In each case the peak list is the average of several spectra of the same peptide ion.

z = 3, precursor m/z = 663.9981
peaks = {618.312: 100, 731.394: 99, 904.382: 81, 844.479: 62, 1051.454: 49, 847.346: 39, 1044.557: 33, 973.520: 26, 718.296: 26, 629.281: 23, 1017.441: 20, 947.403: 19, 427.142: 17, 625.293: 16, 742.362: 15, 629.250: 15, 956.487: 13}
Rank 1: ASMLEDAEVAEILNEISR (highly likely)
Molecular formula: C83H140N22O32S; Calculated monoisotopic mass: 1988.9725 Da; Order not shown by the fragments: A1-A7, N14-R18
Peak assignments:
y5+: 618.312
b6-H2O+: 629.250
b7+: 718.296
y6+: 731.394
y7+: 844.479
b8+: 847.346
y8-NH3+: 956.487
y8+: 973.520
b10+: 1017.441
y9+: 1044.557

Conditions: This one is from Zea mays. Tandem mass spectra were obtained by CID.